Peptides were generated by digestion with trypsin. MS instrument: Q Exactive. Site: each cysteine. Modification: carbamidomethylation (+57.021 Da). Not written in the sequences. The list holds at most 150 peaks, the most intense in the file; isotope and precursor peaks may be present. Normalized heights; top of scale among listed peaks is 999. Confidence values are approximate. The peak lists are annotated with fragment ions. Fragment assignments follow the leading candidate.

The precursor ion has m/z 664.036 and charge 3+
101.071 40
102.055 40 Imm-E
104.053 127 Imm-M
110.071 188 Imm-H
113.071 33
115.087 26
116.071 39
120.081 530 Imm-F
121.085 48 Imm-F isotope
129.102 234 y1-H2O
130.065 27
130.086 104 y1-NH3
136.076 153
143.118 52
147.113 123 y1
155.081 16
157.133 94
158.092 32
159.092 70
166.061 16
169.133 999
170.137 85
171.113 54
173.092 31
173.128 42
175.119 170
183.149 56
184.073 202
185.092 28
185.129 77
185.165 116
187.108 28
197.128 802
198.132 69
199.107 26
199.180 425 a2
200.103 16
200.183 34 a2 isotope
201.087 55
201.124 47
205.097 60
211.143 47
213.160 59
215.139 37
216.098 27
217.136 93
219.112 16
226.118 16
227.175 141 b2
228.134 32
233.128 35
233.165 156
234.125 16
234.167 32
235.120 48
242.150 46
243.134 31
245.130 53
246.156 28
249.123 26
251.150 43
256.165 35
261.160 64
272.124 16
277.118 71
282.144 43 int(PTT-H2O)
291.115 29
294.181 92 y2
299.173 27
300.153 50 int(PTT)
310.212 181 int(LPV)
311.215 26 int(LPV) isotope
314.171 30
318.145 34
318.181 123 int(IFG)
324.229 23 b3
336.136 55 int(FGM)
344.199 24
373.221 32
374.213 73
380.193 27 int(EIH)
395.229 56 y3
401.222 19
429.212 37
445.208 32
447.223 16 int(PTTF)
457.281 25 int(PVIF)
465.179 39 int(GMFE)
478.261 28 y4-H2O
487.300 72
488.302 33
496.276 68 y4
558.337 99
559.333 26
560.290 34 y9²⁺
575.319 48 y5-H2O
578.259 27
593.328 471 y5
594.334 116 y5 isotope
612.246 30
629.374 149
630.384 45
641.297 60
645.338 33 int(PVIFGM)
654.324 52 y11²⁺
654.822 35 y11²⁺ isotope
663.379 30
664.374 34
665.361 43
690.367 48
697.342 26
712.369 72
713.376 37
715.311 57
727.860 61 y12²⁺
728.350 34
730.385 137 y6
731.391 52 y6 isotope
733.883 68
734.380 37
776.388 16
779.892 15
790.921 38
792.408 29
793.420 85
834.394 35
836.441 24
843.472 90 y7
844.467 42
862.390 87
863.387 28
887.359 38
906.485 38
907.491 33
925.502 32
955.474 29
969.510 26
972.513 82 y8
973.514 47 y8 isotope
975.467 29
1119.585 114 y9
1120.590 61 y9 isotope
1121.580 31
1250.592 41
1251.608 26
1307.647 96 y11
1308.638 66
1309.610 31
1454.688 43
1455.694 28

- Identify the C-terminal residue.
  K, that is, lysine.

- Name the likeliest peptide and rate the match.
  ILPVIFGMFEIHPTTFK
Certainty: 0.99

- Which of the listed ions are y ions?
  y1, y2, y3, y4, y5, y6, y7, y8, y9, y11 and y12.

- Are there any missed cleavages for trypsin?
  Zero.

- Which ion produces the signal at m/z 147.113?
  The identity of the m/z 147.113 peak is y1: the last residue (K), charge 1+.

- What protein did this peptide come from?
  Synaptojanin-1 (dot, Q7SFD6), residues 191 to 207.